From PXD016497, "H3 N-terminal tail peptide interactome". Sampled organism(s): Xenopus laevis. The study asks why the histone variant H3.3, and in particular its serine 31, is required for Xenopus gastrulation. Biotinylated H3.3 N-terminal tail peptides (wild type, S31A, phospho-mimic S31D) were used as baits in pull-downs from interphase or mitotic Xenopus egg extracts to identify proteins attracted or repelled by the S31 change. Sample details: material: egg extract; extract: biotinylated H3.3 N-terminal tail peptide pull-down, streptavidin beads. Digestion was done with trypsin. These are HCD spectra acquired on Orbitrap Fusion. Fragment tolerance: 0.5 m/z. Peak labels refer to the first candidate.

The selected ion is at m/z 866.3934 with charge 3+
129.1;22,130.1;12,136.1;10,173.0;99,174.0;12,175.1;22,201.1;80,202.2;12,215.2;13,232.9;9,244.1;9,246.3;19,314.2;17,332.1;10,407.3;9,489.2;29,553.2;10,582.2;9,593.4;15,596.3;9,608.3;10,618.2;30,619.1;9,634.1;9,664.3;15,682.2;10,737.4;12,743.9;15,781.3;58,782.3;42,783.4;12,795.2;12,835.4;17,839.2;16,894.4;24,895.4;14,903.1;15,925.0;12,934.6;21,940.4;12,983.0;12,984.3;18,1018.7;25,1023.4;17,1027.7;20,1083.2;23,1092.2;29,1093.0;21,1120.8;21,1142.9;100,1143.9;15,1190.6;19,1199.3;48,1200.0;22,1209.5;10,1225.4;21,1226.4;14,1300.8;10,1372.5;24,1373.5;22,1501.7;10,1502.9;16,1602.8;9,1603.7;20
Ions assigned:
175.1 y(1) +R
489.2 y(4) +NEA
618.2 y(5) +E
781.3 y(6) +Y
894.4 y(7) +I
1023.4 y(8) +E
1225.4 y(10) +SD
1501.7 y(12) +EF
934.6 y(16)++
1027.7 y(18)++ +AD
1092.2 y(19)++ +E
1142.9 y(20)++ +T
1199.3 y(21)++ +L
201.1 b(2) +SL
314.2 b(3) +L
983.0 y(17)-H2O++
173.0 a(2)
1372.5 y(11) or b(13)
136.1 imm Y
619.1 y(5) isotope
895.4 y(7) isotope
1226.4 y(10) isotope
Possible peptides:
- SLLTEADAGHTEFSDEIYENEAR (confidence 0.99)
Modifications: none; Chemical formula: C110H165N29O44; Monoisotopic mass: 2596.1565 Da; Intensity explained: 53%; Cleavages seen: 13 of 22; Measured neutral mass: 2596.158 Da